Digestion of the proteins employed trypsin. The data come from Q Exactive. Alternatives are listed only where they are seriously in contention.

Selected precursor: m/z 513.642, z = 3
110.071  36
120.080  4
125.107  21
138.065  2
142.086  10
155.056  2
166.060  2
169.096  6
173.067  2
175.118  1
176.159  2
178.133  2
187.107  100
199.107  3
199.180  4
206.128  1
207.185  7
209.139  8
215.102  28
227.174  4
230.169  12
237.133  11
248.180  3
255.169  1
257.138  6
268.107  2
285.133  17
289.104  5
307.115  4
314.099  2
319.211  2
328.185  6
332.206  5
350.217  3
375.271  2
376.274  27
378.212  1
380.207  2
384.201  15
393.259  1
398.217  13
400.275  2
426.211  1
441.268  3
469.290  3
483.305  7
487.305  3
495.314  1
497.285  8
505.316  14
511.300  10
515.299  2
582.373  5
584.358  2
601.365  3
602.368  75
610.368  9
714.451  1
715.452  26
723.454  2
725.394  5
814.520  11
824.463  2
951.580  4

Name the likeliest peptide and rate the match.
1. DVLLFHVLPEK[TMT6plex]: 0.99

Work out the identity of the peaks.
376.274 y1 | 505.316 y2 | 602.368 y3 | 715.452 y4 | 814.520 y5 | 951.580 y6 | 215.102 b2 | 328.185 b3 | 441.268 b4 | 725.394 b6 | 824.463 b7 | 487.305 y2-H2O | 584.358 y3-H2O | 187.107 a2 | 199.180 internal LL-CO | 209.139 internal HV-CO | 227.174 internal LL | 237.133 internal HV | 257.138 internal FH-CO | 285.133 internal FH | 350.217 internal HVL | 384.201 internal FHV | 398.217 internal LFH | 497.285 internal LFHV | 511.300 internal LLFH | 110.071 immonium H | 120.080 immonium F | 230.169 tag ion

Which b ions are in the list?
b2, b3, b4, b6 and b7.

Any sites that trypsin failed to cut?
No missed cleavages.